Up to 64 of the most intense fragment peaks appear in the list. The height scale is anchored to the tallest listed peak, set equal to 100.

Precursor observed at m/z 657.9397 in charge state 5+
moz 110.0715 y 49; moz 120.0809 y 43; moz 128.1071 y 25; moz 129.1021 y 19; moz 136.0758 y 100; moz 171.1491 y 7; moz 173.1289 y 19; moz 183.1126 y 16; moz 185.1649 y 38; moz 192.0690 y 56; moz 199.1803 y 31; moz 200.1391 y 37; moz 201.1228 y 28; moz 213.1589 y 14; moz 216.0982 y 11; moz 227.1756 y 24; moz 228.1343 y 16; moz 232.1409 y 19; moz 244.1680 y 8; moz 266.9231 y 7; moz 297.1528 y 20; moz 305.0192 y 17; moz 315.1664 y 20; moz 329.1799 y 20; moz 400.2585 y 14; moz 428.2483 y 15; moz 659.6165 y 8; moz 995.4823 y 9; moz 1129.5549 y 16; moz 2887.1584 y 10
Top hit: VTNLLIVVSTHGEGEPPDNALSFHEFLHGR
Est. probability: 0.60
Measured neutral mass: 3284.662 Da
Explained peaks: 110.0715 -> Imm-H, 120.0809 -> Imm-F, 173.1289 -> a2, 183.1126 -> b2-H2O, 201.1228 -> b2, 232.1409 -> y2, 297.1528 -> b3-H2O, 315.1664 -> b3, 329.1799 -> int. TNL, 400.2585 -> a4, 428.2483 -> b4, 1129.5549 -> y9

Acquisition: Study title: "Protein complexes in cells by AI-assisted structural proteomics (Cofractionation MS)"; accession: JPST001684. Derived from Bacillus subtilis subsp. subtilis str. 168. Experimental condition: strain: 168. The protease used was trypsin. Recorded on Q Exactive.